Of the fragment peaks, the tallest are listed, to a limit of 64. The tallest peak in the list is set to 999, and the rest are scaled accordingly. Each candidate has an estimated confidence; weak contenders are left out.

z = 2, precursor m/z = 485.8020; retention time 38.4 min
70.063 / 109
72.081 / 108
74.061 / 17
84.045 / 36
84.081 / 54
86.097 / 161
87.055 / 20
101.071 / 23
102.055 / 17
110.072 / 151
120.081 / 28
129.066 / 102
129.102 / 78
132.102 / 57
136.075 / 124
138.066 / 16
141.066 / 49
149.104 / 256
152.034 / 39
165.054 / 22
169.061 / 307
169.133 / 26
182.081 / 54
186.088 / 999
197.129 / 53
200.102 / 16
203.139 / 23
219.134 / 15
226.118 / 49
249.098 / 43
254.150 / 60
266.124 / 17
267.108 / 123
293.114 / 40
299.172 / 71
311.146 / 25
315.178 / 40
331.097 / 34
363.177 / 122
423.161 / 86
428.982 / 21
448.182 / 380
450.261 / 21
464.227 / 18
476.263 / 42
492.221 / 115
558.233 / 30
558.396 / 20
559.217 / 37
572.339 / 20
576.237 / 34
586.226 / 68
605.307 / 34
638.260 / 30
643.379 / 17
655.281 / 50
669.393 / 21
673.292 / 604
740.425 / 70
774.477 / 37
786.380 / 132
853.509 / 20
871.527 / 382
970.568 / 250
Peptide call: VPSEKKVAI (confident, 98%)
Elemental formula: C44H79N11O13
Theoretical neutral mass: 969.5859 Da
Precursor mass error: +3.7 ppm
Protein match: Microtubule-associated protein 2 (MAP2, P11137)
Residues: 1638-1646
Protein's organism: Homo sapiens
Ions assigned:
70.063 / 109 [imm. P]
72.081 / 108 [imm. V]
74.061 / 17 [none]
84.045 / 36 [imm. E-H2O]
84.081 / 54 [imm. K-NH3]
86.097 / 161 [imm. L/I]
87.055 / 20 [none]
101.071 / 23 [none]
102.055 / 17 [imm. E]
110.072 / 151 [none]
120.081 / 28 [none]
129.066 / 102 [none]
129.102 / 78 [none]
132.102 / 57 [y1+]
136.075 / 124 [none]
138.066 / 16 [none]
141.066 / 49 [none]
149.104 / 256 [none]
152.034 / 39 [none]
165.054 / 22 [none]
169.061 / 307 [none]
169.133 / 26 [a2+]
182.081 / 54 [none]
186.088 / 999 [none]
197.129 / 53 [b2+]
200.102 / 16 [none]
203.139 / 23 [y2+]
219.134 / 15 [none]
226.118 / 49 [none]
249.098 / 43 [none]
254.150 / 60 [none]
266.124 / 17 [none]
267.108 / 123 [none]
293.114 / 40 [none]
299.172 / 71 [none]
311.146 / 25 [none]
315.178 / 40 [none]
331.097 / 34 [none]
363.177 / 122 [none]
423.161 / 86 [none]
428.982 / 21 [none]
448.182 / 380 [none]
450.261 / 21 [none]
464.227 / 18 [none]
476.263 / 42 [none]
492.221 / 115 [none]
558.233 / 30 [none]
558.396 / 20 [y5+]
559.217 / 37 [none]
572.339 / 20 [none]
576.237 / 34 [none]
586.226 / 68 [none]
605.307 / 34 [none]
638.260 / 30 [none]
643.379 / 17 [none]
655.281 / 50 [none]
669.393 / 21 [b6+]
673.292 / 604 [none]
740.425 / 70 [none]
774.477 / 37 [y7+]
786.380 / 132 [none]
853.509 / 20 [y8-H2O+]
871.527 / 382 [y8+]
970.568 / 250 [none]
Probably co-isolated: GQLPQHEY [z=2] - 182.081 y1+, 186.088 b2+, 299.172 b3+, 448.182 y3+, 576.237 y4+, 673.292 y5+, 786.380 y6+

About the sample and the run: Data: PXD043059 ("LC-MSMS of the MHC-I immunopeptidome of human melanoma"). The sample was prepared from Homo sapiens. The workflow contained no protease digestion step. The mass spectrometer was orbitrap.